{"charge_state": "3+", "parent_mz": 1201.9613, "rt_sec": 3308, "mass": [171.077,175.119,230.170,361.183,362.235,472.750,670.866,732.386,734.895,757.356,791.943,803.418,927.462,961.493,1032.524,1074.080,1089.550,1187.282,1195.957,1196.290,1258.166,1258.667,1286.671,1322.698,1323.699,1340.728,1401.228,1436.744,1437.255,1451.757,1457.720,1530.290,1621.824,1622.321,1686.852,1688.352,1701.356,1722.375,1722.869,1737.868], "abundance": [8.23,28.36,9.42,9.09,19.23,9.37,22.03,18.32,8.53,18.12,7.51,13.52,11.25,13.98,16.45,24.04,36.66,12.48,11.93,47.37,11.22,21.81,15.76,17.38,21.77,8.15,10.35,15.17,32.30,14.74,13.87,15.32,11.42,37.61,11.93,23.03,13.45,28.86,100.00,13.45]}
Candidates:
  (+304.21)-GPSGEAGTAGPP(+15.99)GTP(+15.99)GPQGLLGAP(+15.99)GILGLP(+15.99)GSRGER: 35%
Observed mass: 3602.862 Da
Peak annotations:
m/z 1196.290: parent-NH3+++
m/z 1622.321: y35++ isotope
m/z 1089.550: b10
m/z 1437.255: y31++ isotope
m/z 175.119: y1
m/z 1074.080: y22++
m/z 670.866: y13++
m/z 1258.667: y26++ isotope
m/z 1323.699: y13-NH3
m/z 362.235: b1
m/z 732.386: b5
m/z 757.356: y7-NH3
m/z 1032.524: b9
m/z 1286.671: y27++
m/z 1436.744: y31++
m/z 1451.757: y15-NH3
m/z 961.493: b8
m/z 1457.720: b14
m/z 803.418: b6
m/z 1195.957: parent-H2O+++
m/z 1621.824: y35++
m/z 927.462: y9-NH3
m/z 1258.166: y26++
m/z 1401.228: y30++
m/z 472.750: y9++
m/z 361.183: y3
m/z 734.895: y15++
m/z 171.077: internal-P(+15.99)G
m/z 1340.728: y13

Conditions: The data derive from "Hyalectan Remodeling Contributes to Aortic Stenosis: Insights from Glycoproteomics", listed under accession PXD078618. The sample was prepared from Homo sapiens. Sample conditions: material: aortic valve leaflet; extract: guanidine HCl extract, glycopeptide enriched (HILIC-Z); multiplexed groups: control valve, noncalcified and calcified regions of diseased valve, pooled reference. Digested with trypsin. How were the spectra acquired? On Orbitrap Ascend, using HCD.